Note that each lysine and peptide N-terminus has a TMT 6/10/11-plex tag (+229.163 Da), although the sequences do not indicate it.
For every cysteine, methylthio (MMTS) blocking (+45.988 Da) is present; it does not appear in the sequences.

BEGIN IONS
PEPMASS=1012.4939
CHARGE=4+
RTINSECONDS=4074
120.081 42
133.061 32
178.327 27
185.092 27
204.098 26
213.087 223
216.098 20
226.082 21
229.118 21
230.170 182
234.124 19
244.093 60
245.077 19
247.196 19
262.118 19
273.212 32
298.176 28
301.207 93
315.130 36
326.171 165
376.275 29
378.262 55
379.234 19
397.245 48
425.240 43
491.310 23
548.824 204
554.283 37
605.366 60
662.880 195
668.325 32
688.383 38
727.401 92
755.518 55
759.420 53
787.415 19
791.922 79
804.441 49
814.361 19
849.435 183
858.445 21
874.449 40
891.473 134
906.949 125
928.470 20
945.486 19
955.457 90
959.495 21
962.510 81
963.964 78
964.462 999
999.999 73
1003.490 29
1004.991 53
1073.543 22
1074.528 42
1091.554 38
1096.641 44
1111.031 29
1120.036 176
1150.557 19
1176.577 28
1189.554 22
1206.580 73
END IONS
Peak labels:
mz,ion
133.061,y1
204.098,y2
804.441,y5
891.473,y6
962.510,y7
1091.554,y8
1206.580,y9
301.207,b1
755.518,b3
378.262,b3++
491.310,b5++
1096.641,b6
548.824,b6++
605.366,b7++
662.880,b8++
727.401,b9++
791.922,b10++
849.435,b11++
906.949,b12++
964.462,b13++
1120.036,b16++
1176.577,b17++
315.130,y3-H2O
787.415,y5-NH3
874.449,y6-NH3
945.486,y7-NH3
1073.543,y8-H2O
1074.528,y8-NH3
1189.554,y9-NH3
668.325,y10-H2O++
955.457,b13-H2O++
1004.991,b14-H2O++
1111.031,b16-H2O++
273.212,a1
185.092,internal PD-CO
213.087,internal PD
216.098,internal EN-CO
226.082,internal EN-H2O
229.118,internal DI
234.124,internal NF-CO
244.093,internal EN
245.077,internal ED
262.118,internal NF
326.171,internal PDL
425.240,internal VPDL
554.283,internal PDLVE
688.383,internal SKNE
120.081,immonium F
230.170,tag ion
Sequence: APKPEDIDEEDDDVPDLVENFDEASKNEAN
Confidence: 99%
Mods: only the fixed ones
Molecular formula: C164[13C]12H271N38[15N]3O67
Error: +2.3 ppm
Intensity explained: 89%
Cleavages seen: 20 of 29
Protein's organism: Mus musculus
Measured neutral mass: 4045.946 Da

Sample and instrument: The sample is from Mus musculus. Sample conditions: strain: C57BL/6J; material: quadriceps muscle; extract: TiO2 phosphopeptide enrichment (acetyl-lysine flow-through); sex: male; mixed groups: young, aged, aged + Corylin, pooled reference. Enzymatic digestion was performed using trypsin. Acquisition instrument: Orbitrap Fusion Lumos.